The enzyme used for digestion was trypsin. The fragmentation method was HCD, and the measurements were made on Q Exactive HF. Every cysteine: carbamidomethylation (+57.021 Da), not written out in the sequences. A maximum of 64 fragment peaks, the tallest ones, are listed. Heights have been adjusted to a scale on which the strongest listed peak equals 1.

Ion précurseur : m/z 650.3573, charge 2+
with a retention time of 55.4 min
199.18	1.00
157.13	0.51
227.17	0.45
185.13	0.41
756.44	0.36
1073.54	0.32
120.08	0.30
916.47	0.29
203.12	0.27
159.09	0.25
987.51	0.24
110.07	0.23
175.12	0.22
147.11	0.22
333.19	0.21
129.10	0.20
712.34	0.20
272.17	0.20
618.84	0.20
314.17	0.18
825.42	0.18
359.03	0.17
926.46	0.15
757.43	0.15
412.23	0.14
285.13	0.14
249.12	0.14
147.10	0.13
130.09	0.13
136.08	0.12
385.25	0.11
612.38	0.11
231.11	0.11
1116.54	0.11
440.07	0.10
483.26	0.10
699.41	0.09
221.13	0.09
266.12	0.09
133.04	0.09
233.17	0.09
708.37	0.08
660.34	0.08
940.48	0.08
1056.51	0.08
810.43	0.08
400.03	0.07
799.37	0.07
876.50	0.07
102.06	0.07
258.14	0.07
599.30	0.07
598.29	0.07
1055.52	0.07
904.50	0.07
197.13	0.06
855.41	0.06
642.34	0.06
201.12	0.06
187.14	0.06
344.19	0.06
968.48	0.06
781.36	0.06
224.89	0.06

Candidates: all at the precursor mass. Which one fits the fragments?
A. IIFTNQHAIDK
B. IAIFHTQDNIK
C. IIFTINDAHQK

Selected: C, IIFTINDAHQK. Matched ions (b and y): 5 for A, 3 for B and 9 for C.

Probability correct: 99%
Labelled peaks: imm H = 110.07, imm F = 120.08, y1-H2O = 129.10, y1-NH3 = 130.09, y1 = 147.11, a2 = 199.18, b2 = 227.17, y2-NH3 = 258.14, y3 = 412.23, y4 = 483.26, y5 = 598.29, y6 = 712.34, y7 = 825.42, y8 = 926.46, y9-H2O = 1055.52, y9-NH3 = 1056.51, y9 = 1073.54
Apparently also in the isolation window: ALEACGSGAVLPR [z=2] - y1 = 175.12, b2 = 185.13, y2 = 272.17, b3 = 314.17, y3 = 385.25, y6 = 612.38, y7 = 699.41, y8 = 756.44, y9 = 916.47, y10 = 987.51, y11 = 1116.54